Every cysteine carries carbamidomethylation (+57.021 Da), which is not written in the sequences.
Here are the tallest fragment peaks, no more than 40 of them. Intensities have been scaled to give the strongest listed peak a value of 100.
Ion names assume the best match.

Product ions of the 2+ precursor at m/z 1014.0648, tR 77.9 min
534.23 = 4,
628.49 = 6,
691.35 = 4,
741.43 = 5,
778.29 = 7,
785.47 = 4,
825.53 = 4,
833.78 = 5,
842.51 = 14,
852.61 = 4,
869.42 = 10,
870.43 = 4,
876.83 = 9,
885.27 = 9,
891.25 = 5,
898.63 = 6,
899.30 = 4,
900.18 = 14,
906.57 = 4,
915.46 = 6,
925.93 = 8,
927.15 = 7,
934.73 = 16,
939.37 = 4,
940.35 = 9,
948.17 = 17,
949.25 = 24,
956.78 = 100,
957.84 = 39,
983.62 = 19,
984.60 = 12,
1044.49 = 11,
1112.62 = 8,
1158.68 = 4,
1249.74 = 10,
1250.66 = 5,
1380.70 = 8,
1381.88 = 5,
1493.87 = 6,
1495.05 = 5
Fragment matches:
* 628.49 = y6+
* 741.43 = y7+
* 869.42 = y8+
* 983.62 = y9+
* 1112.62 = y10+
* 1249.74 = y11+
* 1380.70 = y12+
* 1493.87 = y13+
* 825.53 = y14++
* 956.78 = y16++
* 534.23 = b4+
* 778.29 = b6+
* 915.46 = b7+
* 1044.49 = b8+
* 1158.68 = b9+
* 842.51 = b14++
* 852.61 = y8-NH3+
* 870.43 = y8+ isotope
* 984.60 = y9+ isotope
* 1250.66 = y11+ isotope
* 1381.88 = y12+ isotope
* 1495.05 = y13+ isotope
Proposed peptide: DVYRLMHENKIAGRIVL [near certain]
Calculated mass: 2026.1146 Da; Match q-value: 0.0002; Organism: Schizosaccharomyces pombe; Measured neutral mass: 2026.115 Da

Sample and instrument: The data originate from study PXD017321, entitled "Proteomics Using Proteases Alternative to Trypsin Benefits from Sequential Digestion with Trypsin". This sample is of Schizosaccharomyces pombe OY26 origin. The sample: strain: oy26; material: whole cell lysate; extract: in-gel digest with AspN. The sample was digested using Asp-N. Instrument: LTQ Orbitrap Elite; fragmentation: CID. Low-resolution MS/MS; allow 0.5 m/z on fragment masses.